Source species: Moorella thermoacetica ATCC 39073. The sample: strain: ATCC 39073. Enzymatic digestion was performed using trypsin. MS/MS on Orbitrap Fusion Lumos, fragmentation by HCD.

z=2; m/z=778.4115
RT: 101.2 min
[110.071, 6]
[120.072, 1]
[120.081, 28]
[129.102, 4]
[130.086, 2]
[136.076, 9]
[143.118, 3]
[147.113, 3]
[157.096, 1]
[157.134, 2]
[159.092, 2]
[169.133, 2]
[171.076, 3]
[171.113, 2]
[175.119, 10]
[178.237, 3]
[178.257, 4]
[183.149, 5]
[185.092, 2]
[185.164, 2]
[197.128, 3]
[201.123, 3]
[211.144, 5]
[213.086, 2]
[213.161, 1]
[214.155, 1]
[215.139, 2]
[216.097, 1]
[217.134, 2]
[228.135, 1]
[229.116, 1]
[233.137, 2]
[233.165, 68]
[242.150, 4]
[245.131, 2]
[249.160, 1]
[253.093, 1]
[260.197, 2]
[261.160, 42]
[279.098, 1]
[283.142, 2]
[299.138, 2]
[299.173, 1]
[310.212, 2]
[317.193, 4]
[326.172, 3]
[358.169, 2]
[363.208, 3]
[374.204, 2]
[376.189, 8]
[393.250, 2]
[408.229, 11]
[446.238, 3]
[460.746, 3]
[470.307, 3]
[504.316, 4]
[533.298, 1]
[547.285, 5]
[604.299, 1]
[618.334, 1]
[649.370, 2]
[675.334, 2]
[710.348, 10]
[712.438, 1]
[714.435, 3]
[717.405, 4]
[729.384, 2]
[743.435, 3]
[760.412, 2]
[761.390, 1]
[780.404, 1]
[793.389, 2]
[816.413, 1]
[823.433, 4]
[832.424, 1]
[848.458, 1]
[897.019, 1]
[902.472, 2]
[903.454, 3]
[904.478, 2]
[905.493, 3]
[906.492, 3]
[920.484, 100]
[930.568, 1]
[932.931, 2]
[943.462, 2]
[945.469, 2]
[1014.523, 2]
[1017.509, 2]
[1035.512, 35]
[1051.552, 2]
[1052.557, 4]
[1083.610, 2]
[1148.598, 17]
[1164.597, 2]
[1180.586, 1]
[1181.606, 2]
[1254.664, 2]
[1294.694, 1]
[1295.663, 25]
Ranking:
1) FIFIDPIYTEAAR | 99%
Elemental formula: C75H110N16O20; Calculated monoisotopic mass: 1554.8082 Da; Explained intensity: 74%; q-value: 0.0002; Observed mass: 1554.808 Da
Annotation:
120.08	imm(F)
136.08	imm(Y)
175.12	y1
183.15	internal PI-CO
185.09	internal DP-CO
201.12	internal ID-CO
211.14	internal PI
213.09	internal DP
229.12	internal ID
233.17	a2
261.16	b2
317.19	y3
326.17	internal IDP
376.19	internal FID
408.23	b3
446.24	y4
460.75	y8(2+)
547.29	y5
604.30	internal PIYTE
618.33	b5-H2O
675.33	internal PIYTEA
710.35	y6
823.43	y7
902.47	y8-H2O
903.45	y8-NH3
920.48	y8
1017.51	y9-H2O
1035.51	y9
1148.60	y10
1295.66	y11